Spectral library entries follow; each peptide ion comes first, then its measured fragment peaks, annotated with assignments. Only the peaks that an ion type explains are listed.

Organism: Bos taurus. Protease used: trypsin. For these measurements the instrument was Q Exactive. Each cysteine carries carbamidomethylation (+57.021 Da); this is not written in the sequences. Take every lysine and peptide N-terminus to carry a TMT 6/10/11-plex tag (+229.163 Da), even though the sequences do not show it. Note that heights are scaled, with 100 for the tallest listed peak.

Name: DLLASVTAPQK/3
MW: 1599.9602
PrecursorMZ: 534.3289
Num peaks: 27
101.072 5 imm. Q
183.113 12 internal-VT-18
201.124 5 internal-VT
226.119 9 internal-PQ
230.170 49 whole tag
270.145 24 internal-TAP
292.684 11 y3-17^2
301.198 55 y3^2
345.195 18 b1
376.276 66 y1
430.287 10 a2
458.282 38 b2
487.309 14 y2-17
504.335 41 y2
543.374 7 a3
571.366 50 b3
601.387 100 y3
642.403 63 b4
672.424 11 y4
701.441 6 a5
711.425 36 b5-18
729.435 62 b5
773.472 6 y5
810.492 7 b6-18
828.505 6 b6
911.540 14 b7-18
929.551 5 b7
Assignment confidence: confident

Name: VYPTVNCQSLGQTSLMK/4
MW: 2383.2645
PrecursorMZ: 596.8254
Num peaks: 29
101.072 18 imm. Q
104.053 9 imm. M
133.043 16 imm. C(cam)
136.076 52 imm. Y
158.092 6 internal-GQ-28
171.113 7 internal-LG
173.128 18 internal-TV-28
181.097 6 internal-PT-18
183.113 6 internal-TV-18
186.088 10 internal-GQ
199.108 7 internal-PT
201.123 9 internal-TV
230.170 95 whole tag
275.081 9 internal-NC
289.096 6 internal-CQ
301.243 10 a1
329.239 32 b1
376.276 100 y1
492.302 47 b2
507.317 69 y2
620.402 22 y3
662.409 7 a4
672.393 22 b4-18
690.402 32 b4
707.434 14 y4
761.480 8 a5
789.473 18 b5
808.483 10 y5
903.512 11 b6
Assignment confidence: confident